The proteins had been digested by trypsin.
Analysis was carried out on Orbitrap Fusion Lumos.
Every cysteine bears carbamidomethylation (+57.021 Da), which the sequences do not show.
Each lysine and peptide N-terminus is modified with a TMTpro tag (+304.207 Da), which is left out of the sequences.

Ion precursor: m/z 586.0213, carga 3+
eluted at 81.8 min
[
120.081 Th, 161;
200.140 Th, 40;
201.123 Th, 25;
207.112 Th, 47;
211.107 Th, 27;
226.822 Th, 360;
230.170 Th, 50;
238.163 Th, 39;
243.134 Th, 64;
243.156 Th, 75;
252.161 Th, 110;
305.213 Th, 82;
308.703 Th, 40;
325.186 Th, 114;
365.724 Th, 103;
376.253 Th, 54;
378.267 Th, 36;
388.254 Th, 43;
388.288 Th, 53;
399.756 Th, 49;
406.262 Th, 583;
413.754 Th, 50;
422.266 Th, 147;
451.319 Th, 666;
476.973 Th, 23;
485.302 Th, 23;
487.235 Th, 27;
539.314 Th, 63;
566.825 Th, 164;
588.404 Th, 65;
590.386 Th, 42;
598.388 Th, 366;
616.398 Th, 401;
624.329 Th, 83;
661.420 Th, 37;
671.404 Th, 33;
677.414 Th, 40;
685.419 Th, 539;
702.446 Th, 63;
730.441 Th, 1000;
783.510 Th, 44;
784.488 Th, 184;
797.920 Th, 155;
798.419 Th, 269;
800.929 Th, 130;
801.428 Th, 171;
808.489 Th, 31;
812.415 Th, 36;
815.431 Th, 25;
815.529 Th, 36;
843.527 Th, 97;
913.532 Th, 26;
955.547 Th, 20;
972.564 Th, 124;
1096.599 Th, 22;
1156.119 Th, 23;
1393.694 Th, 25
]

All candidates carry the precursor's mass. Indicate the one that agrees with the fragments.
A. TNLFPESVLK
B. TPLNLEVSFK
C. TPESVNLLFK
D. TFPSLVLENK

B, that is, TPLNLEVSFK.

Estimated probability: 0.99
Fragment assignments:
120.081 immonium F
243.134 int LE
305.213 whole tag
325.186 int PLN
378.267 a1
406.262 b1
451.319 y1
485.302 b2-H2O
588.404 a3
598.388 y2
616.398 b3
685.419 y3
702.446 a4
730.441 b4
784.488 y4
815.529 a5
843.527 b5
913.532 y5
955.547 b6-NH3
972.564 b6